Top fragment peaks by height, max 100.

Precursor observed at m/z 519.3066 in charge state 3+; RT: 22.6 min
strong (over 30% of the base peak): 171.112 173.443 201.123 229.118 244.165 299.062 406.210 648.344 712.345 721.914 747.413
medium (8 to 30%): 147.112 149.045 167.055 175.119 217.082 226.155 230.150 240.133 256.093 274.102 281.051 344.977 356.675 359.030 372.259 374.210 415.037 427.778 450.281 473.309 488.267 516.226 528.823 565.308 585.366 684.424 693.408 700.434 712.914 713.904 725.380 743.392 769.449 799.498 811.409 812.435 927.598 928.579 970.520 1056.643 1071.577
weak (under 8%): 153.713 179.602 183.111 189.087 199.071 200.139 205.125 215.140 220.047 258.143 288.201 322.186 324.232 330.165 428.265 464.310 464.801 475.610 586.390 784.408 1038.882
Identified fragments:
mz,ion
147.112,y1
171.112,b2
226.155,y2-H2O
230.150,a3
240.133,b3-H2O
244.165,y2
256.093,internal GSE-H2O
258.143,b3
274.102,internal GSE
330.165,internal SEL
372.259,y3
473.309,y4
528.823,y9++
585.366,y10++
586.390,y5
693.408,y12++
700.434,y6
712.914,y13-H2O++
721.914,y13++
799.498,y7
927.598,y8
970.520,b9
1056.643,y9
Rank 1: LGSELEKVNITKPK
Probability: 99%
Competing matches: none in contention
Intensity explained: 37%
Cleavages seen: 13 of 13
Neutral mass: 1554.898 Da

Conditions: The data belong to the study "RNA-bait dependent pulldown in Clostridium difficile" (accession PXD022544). The sample derives from Clostridioides difficile 630. Digest: trypsin. Acquisition: HCD on Orbitrap Fusion.